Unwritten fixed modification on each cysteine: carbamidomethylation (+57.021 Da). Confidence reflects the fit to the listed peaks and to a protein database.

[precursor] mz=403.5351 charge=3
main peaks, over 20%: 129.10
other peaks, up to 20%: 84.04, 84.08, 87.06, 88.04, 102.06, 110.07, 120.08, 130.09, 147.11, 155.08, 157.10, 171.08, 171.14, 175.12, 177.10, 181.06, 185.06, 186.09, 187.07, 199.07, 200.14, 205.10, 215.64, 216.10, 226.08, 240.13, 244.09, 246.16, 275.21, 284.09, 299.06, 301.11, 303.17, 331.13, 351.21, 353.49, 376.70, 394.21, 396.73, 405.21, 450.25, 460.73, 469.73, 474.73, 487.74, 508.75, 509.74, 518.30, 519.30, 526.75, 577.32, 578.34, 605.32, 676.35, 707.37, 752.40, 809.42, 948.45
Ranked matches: {"GVNEGFSGGEKK": "99%"}
Mods: none; Chemical formula: C51H81N15O19; Precursor mass error: +0.1 ppm; Bond coverage: 7 of 11; Source protein: Transport protein associated with Fe-S cluster assembly ATP-binding component (sufC, Q0RH32); Order not fixed by the main ion series: G1-V2, S7-E10
Assignments: 129.10: a2 | 120.08: Imm-F | 809.42: y8 | 605.32: y6 | 157.10: b2 | 244.09: internal NE | 216.10: internal NE-CO | 84.08: Imm-K-NH3 | 226.08: internal NE-H2O | 87.06: Imm-N | 275.21: y2 | 147.11: y1 | 177.10: internal GF-CO | 102.06: Imm-E | 460.73: y9-H2O 2+ | 301.11: internal NEG | 752.40: y7 | 303.17: y6 2+ | 526.75: y10 2+ | 130.09: y1-NH3 | 469.73: y9 2+ | 405.21: y8 2+ | 331.13: internal SGGE | 84.04: Imm-E-H2O | 187.07: internal EG | 376.70: y7 2+ | 205.10: internal GF

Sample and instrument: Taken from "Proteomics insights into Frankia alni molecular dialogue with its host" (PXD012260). The sample under study is from Frankia alni ACN14a. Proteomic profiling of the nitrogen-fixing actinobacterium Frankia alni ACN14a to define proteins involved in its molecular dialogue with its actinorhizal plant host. Recorded for this sample: strain: ACN14a. Digestion: trypsin. The mass spectrometer used for acquisition was Q Exactive.